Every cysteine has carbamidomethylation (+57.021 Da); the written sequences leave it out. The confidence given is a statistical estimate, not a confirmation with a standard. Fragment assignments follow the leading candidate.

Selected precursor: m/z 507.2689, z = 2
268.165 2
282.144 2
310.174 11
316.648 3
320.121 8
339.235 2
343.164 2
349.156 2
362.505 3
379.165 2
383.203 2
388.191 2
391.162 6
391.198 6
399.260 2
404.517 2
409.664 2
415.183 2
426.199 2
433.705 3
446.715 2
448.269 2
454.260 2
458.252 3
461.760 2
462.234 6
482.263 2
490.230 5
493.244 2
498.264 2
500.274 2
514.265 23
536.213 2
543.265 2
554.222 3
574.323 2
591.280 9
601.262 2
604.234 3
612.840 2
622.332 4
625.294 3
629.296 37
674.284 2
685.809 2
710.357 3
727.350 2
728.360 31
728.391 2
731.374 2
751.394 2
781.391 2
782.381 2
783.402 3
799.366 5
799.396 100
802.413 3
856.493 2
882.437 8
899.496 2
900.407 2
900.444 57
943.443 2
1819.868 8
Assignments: b3-H2O 268.17, y2 310.17, int(DGF) 320.12, y7-H2O²⁺ 391.20, b5-H2O 482.26, parent-H2O²⁺ 498.26, b5 500.27, y4 514.27, y5 629.30, y6 728.36, y7-H2O 781.39, y7 799.40, y8-H2O 882.44, y8 900.44
Best hit: LTAVDGFYK
How sure: confident, 99%
Calculated monoisotopic mass: 1012.5229 Da; Precursor error: +0.3 ppm; Precursor neutral mass: 1012.523 Da

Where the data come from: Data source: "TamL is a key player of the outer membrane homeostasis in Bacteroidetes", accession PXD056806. The specimen is from Flavobacterium johnsoniae. The sample: medium: CYE medium. Proteolysis: trypsin. Acquisition was done on timsTOF Pro.